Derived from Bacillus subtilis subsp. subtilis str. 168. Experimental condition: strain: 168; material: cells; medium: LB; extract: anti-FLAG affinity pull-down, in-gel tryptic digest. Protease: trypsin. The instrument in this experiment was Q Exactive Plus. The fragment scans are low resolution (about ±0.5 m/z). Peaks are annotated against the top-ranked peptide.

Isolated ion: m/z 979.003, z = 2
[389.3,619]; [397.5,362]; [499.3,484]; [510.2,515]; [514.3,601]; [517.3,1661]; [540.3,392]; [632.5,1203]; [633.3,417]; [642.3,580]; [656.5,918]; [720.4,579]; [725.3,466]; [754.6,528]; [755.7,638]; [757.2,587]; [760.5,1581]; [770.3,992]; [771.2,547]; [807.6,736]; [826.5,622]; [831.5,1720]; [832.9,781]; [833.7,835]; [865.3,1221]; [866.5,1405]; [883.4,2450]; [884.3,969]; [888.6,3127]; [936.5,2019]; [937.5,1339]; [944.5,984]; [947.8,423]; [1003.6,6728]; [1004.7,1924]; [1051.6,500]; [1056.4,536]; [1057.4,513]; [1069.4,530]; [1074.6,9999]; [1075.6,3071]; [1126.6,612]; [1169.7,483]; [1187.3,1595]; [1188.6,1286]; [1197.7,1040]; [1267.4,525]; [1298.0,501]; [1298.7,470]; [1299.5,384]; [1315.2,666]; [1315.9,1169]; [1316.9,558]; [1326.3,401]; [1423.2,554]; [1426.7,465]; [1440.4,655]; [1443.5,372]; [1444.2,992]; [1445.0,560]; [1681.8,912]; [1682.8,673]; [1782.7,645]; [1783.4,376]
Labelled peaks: 389.3 y3; 499.3 y4-18; 514.3 b5; 517.3 y4; 632.5 y5; 633.3 y5 iso1; 642.3 b6; 760.5 y6; 770.3 b7; 771.2 b7 iso1; 807.6 y15^2+; 831.5 y7; 865.3 b8-18; 866.5 b8-17; 883.4 b8; 884.3 b8 iso1; 888.6 y8; 936.5 b9-18; 937.5 b9-18 iso1; 1003.6 y9; 1004.7 y9 iso1; 1051.6 b10-18; 1074.6 y10; 1075.6 y10 iso1; 1126.6 b11; 1197.7 b12; 1298.7 y12-17; 1299.5 y12-17 iso1; 1315.9 y12; 1316.9 y12 iso1; 1426.7 y13-17; 1681.8 b16; 1682.8 b16 iso1
Candidate sequences:
1) ITEAVQQIAN[Deamidated]GAQDQITR	0.99
Modified residues: deamidation on N10; Chemical formula: C81H137N25O31; Theoretical neutral mass: 1955.9912 Da; Share of listed intensity explained: 72%; Backbone bonds with an ion: 13 of 17; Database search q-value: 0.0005; From protein: Methyl-accepting chemotaxis protein TlpC (tlpC, P39209); Neutral mass: 1955.991 Da